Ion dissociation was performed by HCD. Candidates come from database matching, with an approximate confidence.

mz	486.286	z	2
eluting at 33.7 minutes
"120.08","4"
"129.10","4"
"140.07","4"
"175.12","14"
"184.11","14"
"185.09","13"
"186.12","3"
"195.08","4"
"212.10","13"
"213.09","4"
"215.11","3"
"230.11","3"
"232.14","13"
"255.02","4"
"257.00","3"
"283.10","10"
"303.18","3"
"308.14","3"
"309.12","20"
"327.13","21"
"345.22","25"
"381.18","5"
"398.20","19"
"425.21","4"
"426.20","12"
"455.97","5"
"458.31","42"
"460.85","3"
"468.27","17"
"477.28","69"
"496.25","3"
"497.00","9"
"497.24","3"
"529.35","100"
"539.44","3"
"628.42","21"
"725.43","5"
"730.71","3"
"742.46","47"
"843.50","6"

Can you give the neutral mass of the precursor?
(m/z − 1.00728) × 2 = 970.557 Da.

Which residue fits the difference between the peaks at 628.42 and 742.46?
gap=114.04; residue=asparagine (N); residue mass=114.04

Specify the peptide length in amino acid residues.
9 residues.

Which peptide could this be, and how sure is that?
QTNVALLGR
Est. probability: 99%

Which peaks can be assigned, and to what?
y1 = 175.12; b2-H2O = 212.10; b2-NH3 = 213.09; y2-NH3 = 215.11; b2 = 230.11; y2 = 232.14; b3-NH3 = 327.13; y3 = 345.22; b4-H2O = 425.21; b4-NH3 = 426.20; y4 = 458.31; parent-H2O²⁺ = 477.28; b5-H2O = 496.25; b5-NH3 = 497.24; y5 = 529.35; y6 = 628.42; y7-NH3 = 725.43; y7 = 742.46; y8 = 843.50

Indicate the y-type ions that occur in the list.
y1, y2, y3, y4, y5, y6, y7 and y8.

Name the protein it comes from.
Stabilizer of axonemal microtubules 4 (SAXO4, Q7Z5V6), residues 302 to 310.

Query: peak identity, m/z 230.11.
Ion: b2. m/z: 230.11. Corresponds to the first 2 residues (QT), charge 1+.

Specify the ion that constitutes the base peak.
Peak m/z 529.35 -> y5: the last 5 residues (ALLGR), charge 1+.